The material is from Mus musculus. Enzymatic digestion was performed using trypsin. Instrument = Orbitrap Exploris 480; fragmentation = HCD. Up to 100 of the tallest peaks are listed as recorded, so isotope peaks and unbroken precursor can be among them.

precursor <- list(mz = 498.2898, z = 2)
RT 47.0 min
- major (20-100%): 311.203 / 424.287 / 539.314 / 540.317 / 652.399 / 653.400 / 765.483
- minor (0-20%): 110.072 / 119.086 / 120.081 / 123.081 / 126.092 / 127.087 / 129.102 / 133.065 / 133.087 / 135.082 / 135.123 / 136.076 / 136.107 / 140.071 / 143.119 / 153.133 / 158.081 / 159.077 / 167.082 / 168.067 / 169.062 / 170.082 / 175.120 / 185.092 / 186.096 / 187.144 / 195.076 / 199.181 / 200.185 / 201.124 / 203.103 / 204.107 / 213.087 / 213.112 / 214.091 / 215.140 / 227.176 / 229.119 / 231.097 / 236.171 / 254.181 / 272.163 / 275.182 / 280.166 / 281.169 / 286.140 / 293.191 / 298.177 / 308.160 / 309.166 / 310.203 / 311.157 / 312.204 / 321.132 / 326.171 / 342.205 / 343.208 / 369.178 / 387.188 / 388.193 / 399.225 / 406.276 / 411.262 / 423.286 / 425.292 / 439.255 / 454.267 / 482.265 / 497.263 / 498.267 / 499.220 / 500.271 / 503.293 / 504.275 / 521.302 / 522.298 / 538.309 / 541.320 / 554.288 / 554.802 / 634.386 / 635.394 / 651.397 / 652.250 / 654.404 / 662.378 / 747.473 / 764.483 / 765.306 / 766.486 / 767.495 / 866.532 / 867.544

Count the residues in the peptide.
9 residues in total.

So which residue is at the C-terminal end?
K, lysine.

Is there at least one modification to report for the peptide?
Yes. Modification(s): a heavy SILAC label on K9.

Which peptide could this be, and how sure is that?
* ETLIDLGTK[+6.0201] (high)

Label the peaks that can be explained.
y1 at 153.13 | y2 at 254.18 | y3 at 311.20 | y4 at 424.29 | y5 at 539.31 | y6 at 652.40 | y7 at 765.48 | y8 at 866.53 | b2 at 231.10 | y1-H2O at 135.12 | y1-NH3 at 136.11 | y2-H2O at 236.17 | y3-H2O at 293.19 | y4-H2O at 406.28 | y5-H2O at 521.30 | y6-H2O at 634.39 | y7-H2O at 747.47 | b2-H2O at 213.09 | b3-H2O at 326.17 | b4-H2O at 439.26 | b5-H2O at 554.29 | a2 at 203.10 | int. GT at 159.08 | int. TL-CO at 187.14 | int. LI-CO at 199.18 | int. ID-CO at 201.12 | int. TL at 215.14 | int. LI at 227.18 | int. ID at 229.12 | int. LGT at 272.16 | int. DLG at 286.14 | int. LID at 342.21 | int. DLGT at 387.19 | int. IDLG at 399.23 | int. LI-CO isotope at 200.19 | a2 isotope at 204.11 | b2-H2O isotope at 214.09 | y3 isotope at 312.20 | int. LID isotope at 343.21 | int. DLGT isotope at 388.19 | y4 isotope at 425.29 | y5 isotope at 540.32 | y5 2nd isotope at 541.32 | y6-H2O isotope at 635.39 | y6 isotope at 653.40 | y6 2nd isotope at 654.40 | y7 isotope at 766.49 | y7 2nd isotope at 767.50

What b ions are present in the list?
b2.

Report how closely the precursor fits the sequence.
The expected m/z is 498.2894, making the error +0.8 ppm.

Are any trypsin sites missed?
Missed cleavages: none.